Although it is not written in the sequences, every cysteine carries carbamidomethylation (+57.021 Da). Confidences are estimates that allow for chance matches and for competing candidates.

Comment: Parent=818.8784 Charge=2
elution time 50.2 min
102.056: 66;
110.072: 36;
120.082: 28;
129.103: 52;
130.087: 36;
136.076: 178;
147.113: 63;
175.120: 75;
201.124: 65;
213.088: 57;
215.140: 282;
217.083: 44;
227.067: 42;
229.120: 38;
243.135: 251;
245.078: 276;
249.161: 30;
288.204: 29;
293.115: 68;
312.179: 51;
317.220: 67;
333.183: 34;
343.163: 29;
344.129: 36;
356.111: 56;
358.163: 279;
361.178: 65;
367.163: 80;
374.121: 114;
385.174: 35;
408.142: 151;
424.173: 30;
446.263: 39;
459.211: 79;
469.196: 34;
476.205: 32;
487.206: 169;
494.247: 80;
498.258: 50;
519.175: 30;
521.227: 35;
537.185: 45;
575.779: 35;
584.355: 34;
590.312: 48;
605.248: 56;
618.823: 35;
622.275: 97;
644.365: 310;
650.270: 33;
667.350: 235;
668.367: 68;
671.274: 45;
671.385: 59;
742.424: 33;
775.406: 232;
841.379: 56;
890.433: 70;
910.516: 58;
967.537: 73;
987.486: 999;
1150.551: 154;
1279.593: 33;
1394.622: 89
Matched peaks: y1 +K (147.11), y3 +GI (317.22), y4 +E (446.26), y6 +PT (644.37), y7 +M (775.41), y8 +D (890.43), y9 +P (987.49), y9²⁺ (494.25), y10 +Y (1150.55), y10²⁺ (575.78), y11 +E (1279.59), y12 +D (1394.62), b2 +LE (243.14), b3 +D (358.16), b4 +E (487.21), b5 +Y (650.27), y1-H2O (129.10), y1-NH3 (130.09), b4-H2O (469.20), a2 (215.14), a4 (459.21), a5 (622.28), internal PD (213.09), internal ED-CO (217.08), internal ED-H2O (227.07), internal ED (245.08), internal EY (293.12), internal PDM (344.13), internal EDE-H2O (356.11), internal EDE (374.12), internal PTEG (385.17), internal DEY (408.14), internal PTEGI (498.26), internal EDEY (537.19), internal PDMPTE (671.27), Imm-E (102.06), Imm-Y (136.08)
Candidate sequences:
1) LEDEYPDMPTEGIK | confident, 99%
PTMs: none | Formula: C71H109N15O27S | Mass error: +5.2 ppm | Share of listed intensity explained: 77% | Protein: Large ribosomal subunit protein mL44 (MRPL44, Q9H9J2) | Residues: 141-154 | Taxon: Homo sapiens | Neutral mass: 1635.742 Da | Stretches of unproven order: L1-E2, P9-T10, G12-I13

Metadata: Taxonomy: Homo sapiens. The sample: material: kidney tissue; method: LC-MS/MS, Q Exactive HF. How were the ions fragmented? By HCD.